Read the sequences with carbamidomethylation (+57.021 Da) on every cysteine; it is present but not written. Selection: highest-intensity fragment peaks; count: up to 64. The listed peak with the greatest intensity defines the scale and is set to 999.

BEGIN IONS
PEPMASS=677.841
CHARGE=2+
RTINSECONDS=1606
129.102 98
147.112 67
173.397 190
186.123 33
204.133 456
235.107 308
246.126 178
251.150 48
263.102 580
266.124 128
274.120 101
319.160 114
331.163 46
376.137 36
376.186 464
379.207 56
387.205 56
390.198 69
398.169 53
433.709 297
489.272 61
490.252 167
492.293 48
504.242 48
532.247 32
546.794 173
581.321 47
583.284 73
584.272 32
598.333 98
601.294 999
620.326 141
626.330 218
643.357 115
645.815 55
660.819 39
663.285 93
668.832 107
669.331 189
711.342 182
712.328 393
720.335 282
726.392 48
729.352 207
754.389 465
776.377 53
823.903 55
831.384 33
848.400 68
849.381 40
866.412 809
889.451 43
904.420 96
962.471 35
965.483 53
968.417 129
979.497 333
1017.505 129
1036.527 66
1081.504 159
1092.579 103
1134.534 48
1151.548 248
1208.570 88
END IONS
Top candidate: unassigned
Neutral mass: 1353.667 Da

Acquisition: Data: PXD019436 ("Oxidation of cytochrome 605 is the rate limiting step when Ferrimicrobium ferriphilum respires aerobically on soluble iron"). Source organism: Ferrimicrobium acidiphilum DSM 19497. Conditions of this sample: run type: fraction series; strain: DSM 19497; material: cells; fraction: basic reverse phase fraction 07. Digested with trypsin. Fragmentation was carried out by HCD, with Orbitrap Fusion as the instrument.